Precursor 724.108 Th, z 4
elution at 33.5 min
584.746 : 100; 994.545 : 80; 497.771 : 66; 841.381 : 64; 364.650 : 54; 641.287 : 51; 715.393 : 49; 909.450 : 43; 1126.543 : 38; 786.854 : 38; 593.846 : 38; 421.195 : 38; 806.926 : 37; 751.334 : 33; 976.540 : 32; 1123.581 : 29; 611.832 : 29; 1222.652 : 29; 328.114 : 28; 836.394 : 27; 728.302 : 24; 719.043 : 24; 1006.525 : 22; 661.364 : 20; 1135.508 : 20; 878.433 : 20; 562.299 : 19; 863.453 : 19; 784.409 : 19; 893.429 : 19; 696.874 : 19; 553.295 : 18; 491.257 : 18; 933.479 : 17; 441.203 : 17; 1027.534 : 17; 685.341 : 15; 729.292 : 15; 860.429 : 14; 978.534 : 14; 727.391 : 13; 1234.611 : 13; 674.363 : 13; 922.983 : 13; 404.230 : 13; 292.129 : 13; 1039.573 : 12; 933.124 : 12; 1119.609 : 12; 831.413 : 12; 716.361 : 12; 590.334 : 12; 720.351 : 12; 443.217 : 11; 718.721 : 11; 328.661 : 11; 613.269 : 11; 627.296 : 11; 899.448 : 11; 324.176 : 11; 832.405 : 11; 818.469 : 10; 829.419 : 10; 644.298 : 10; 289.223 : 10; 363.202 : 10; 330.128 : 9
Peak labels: 404.23: y4+, 491.26: y5+ +S, 590.33: y6+ +V, 727.39: y7+ +H, 784.41: y8+ +G, 994.55: y10+ +PL, 497.77: y10++, 1123.58: y11+ +E, 562.30: y11++, 1222.65: y12+ +V, 611.83: y12++, 661.36: y13++ +V, 696.87: y14++ +A, 806.93: y16++ +YG, 863.45: y17++ +L, 613.27: b5+, 728.30: b6+ +D, 364.65: b6++, 841.38: b7+ +L, 421.20: b7++, 584.75: b10++ +PDD, 641.29: b11++ +L, 751.33: b13++ +YG, 786.85: b14++ +A, 836.39: b15++ +V, 976.54: y10-H2O+, 553.30: y11-H2O++, 292.13: internal YGA, 328.11: internal PDD
Potential peptides:
* RMMGHDLPDDLYGAVVEPLGHVSAASR (secure)
Share of listed intensity explained: 60%; Bond coverage: 15 of 26; Protein match: histidine kinase (HNV28_06340, A0A7Y4IF64); Observed mass: 2892.403 Da

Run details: Sample origin: Myxococcus xanthus. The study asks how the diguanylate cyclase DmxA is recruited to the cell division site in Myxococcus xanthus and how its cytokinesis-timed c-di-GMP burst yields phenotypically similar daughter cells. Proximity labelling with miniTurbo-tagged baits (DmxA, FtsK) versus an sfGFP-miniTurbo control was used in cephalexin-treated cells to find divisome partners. Recorded for this sample: material: cells; treatment: biotin 100 µM and cephalexin 35 µg/ml; time: 4 h; medium: 1% CTT liquid medium; extract: streptavidin enrichment of biotinylated proteins, on-bead tryptic digest. The protease used was trypsin. MS/MS on Orbitrap Exploris 480, fragmentation by HCD.